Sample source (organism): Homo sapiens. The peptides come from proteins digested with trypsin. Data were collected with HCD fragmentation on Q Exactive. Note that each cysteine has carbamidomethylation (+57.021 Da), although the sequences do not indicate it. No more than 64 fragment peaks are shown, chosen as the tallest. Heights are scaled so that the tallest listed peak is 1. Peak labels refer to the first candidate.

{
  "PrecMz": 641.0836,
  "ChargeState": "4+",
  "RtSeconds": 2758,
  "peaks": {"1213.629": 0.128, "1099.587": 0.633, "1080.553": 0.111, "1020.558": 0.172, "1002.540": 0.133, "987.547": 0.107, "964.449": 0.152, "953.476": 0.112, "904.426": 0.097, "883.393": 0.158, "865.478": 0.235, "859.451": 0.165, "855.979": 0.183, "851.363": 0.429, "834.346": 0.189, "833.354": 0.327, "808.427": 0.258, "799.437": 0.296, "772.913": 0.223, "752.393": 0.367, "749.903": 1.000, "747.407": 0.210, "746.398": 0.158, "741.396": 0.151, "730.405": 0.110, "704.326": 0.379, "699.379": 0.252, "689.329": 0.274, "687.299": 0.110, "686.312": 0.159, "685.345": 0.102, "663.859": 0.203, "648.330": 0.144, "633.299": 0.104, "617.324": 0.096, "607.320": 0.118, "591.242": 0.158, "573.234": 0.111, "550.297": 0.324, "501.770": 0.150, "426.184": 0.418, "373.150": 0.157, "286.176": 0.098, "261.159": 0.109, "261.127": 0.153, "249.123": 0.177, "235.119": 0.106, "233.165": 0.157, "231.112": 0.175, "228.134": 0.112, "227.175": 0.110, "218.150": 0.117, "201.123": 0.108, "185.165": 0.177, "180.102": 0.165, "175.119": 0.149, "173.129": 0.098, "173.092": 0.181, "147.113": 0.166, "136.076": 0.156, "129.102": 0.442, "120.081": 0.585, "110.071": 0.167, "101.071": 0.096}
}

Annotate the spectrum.
110.07 = immonium H; 129.10 = y1-H2O; 136.08 = immonium Y; 147.11 = y1; 173.09 = int(TA); 201.12 = y2-NH3; 218.15 = y2; 228.13 = int(LN); 235.12 = int(PH); 261.13 = b2; 286.18 = int(TAL); 501.77 = y9++; 550.30 = y10++; 573.23 = b5-H2O; 591.24 = b5; 607.32 = y11++; 663.86 = y12++; 686.31 = b6-H2O; 687.30 = b6-NH3; 699.38 = y13++; 704.33 = b6; 741.40 = y14-NH3++; 749.90 = y14++; 752.39 = y7; 799.44 = y15++; 833.35 = b7-H2O; 851.36 = b7; 855.98 = y16++; 865.48 = y8; 964.45 = b8; 1002.54 = y9; 1020.56 = y19-H2O++; 1099.59 = y10; 1213.63 = y11

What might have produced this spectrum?
- LM(+15.99)NESLM(+15.99)LVTALNPHIGYDKAAK, probability 99%

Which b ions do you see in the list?
b2, b5, b6, b7 and b8.

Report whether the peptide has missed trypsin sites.
The peptide has 1, after K20.

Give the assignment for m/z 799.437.
Peak m/z 799.437 -> y15++: the last 15 residues (VTALNPHIGYDKAAK), charge 2+.